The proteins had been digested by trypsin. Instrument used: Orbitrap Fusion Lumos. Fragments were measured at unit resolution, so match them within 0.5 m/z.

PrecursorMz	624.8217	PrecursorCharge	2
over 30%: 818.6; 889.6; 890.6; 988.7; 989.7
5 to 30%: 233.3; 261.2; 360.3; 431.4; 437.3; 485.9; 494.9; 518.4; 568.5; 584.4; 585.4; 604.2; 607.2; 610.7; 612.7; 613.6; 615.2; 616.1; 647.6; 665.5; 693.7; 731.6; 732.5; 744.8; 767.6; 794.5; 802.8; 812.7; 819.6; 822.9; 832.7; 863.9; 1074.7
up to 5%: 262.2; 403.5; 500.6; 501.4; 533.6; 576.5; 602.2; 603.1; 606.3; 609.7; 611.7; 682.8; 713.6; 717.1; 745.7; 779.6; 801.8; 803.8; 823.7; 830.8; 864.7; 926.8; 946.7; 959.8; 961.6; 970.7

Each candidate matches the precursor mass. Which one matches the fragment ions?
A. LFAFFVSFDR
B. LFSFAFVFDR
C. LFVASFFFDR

C
How many b and y ions does each candidate match? 8 for A, 9 for B and 16 for C.

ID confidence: 0.99
Ion assignments:
mz,ion
437.3,y3
584.4,y4
731.6,y5
818.6,y6
889.6,y7
988.7,y8
494.9,y8++
568.5,y9++
261.2,b2
360.3,b3
431.4,b4
518.4,b5
665.5,b6
812.7,b7
959.8,b8
1074.7,b9
713.6,y5-H2O
970.7,y8-H2O
500.6,b5-H2O
647.6,b6-H2O
794.5,b7-H2O
233.3,a2
403.5,a4
616.1,prec-H2O++
585.4,y4 isotope
732.5,y5 isotope
819.6,y6 isotope
890.6,y7 isotope
989.7,y8 isotope